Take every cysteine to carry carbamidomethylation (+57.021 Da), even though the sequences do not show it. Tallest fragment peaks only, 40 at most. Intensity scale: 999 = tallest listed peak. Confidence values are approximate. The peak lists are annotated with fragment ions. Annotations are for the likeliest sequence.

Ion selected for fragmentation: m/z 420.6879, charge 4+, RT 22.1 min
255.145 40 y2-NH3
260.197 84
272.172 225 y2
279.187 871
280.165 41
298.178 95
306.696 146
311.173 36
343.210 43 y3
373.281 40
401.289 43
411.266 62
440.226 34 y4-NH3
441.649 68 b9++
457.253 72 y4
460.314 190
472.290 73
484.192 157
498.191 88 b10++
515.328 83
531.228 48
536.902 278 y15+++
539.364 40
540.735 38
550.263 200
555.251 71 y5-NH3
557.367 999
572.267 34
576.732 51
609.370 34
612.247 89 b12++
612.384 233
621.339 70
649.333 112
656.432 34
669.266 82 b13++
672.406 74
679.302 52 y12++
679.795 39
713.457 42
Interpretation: AGGHFGEMGLIDNAPR, carrying a calcium ion in place of two protons (+37.947 Da) at an undetermined site
Certainty: good
Close rivals: none found
Measured neutral mass: 1678.722 Da

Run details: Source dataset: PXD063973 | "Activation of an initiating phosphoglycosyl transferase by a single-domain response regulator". The origin of the sample is Myxococcus xanthus DK 1622. Digestion was done with trypsin. Instrument = Orbitrap Exploris 480; fragmentation = HCD.